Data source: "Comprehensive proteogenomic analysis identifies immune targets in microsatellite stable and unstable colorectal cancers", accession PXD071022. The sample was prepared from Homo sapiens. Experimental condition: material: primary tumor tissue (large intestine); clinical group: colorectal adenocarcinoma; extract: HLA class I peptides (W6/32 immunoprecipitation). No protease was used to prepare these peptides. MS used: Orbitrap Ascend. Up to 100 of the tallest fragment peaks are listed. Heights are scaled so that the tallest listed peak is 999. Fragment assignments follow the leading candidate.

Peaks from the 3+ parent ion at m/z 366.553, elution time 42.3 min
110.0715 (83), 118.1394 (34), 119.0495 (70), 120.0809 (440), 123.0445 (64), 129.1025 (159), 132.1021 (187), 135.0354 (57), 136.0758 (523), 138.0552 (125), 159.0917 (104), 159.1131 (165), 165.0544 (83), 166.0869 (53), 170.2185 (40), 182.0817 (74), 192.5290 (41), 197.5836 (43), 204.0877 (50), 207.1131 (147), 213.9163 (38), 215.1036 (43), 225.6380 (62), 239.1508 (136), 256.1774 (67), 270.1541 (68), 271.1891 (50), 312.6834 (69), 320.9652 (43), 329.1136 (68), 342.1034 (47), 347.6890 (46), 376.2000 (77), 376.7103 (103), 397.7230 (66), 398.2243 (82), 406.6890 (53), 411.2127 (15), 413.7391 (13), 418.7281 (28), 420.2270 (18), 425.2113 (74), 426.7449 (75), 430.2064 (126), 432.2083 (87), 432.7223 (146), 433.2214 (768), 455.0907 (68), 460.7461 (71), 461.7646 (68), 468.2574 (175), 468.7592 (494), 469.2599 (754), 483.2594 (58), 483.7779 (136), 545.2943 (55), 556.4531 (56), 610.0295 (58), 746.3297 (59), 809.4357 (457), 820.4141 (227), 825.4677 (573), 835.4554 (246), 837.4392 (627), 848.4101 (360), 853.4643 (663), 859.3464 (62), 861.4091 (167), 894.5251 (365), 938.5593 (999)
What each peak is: {"b2-NH3++": 120.08, "y1": 132.10, "b2-NH3": 239.15, "b2": 256.18, "b5++": 312.68, "b6++": 376.71, "b4": 468.26, "b8++": 483.78, "a7": 825.47, "b7-H2O": 835.46, "b7": 853.46}
Proposed peptide: VRPDRQTLL [very high]
PTMs: none | Formula: C47H84N16O14 | Theoretical neutral mass: 1096.6353 Da | Protein: ATP-dependent RNA helicase DDX42 (DDX42, Q86XP3) | Residues the ladder does not order: V1-R2, P3-D4